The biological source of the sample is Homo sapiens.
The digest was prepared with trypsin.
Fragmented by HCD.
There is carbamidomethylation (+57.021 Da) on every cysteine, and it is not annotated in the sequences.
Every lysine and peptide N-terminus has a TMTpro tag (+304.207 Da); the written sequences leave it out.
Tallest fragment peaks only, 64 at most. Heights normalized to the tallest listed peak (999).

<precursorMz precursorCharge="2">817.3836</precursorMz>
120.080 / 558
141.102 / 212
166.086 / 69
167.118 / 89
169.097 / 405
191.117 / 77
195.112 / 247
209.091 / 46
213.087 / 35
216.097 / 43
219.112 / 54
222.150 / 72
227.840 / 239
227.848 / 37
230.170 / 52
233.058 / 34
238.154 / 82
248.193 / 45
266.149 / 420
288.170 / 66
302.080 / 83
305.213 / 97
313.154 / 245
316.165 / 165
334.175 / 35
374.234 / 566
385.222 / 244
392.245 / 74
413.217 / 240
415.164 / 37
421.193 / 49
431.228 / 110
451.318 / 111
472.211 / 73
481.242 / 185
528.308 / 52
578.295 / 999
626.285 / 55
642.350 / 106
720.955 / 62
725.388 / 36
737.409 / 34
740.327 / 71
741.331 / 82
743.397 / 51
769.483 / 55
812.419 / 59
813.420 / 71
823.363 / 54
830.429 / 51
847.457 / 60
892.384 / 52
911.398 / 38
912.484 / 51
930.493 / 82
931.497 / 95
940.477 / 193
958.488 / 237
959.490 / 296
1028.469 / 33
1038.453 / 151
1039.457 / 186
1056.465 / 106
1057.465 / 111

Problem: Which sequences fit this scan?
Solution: S(ph)PGNTSQPPAFF
Probability correct: 0.99

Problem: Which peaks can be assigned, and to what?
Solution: F immonium = 120.08 | y1 = 166.09 | internal PPA = 266.15 | cleaved tag = 305.21 | y2 = 313.15 | internal PAF = 316.17 | internal PPAF = 413.22 | b1 = 472.21 | y4 = 481.24 | b3-H3PO4 = 528.31 | y5 = 578.30 | b3 = 626.29 | b4-H3PO4 = 642.35 | b4 = 740.33 | b5-H3PO4 = 743.40 | b5-H2O = 823.36 | b6-H3PO4 = 830.43 | b7-H3PO4 = 958.49 | a7 = 1028.47 | b7-H2O = 1038.45 | b7-H2O isotope = 1039.46 | b7 = 1056.47 | b7 isotope = 1057.47

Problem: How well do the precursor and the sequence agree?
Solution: theoretical_mz=817.3828; error=+1.0 ppm.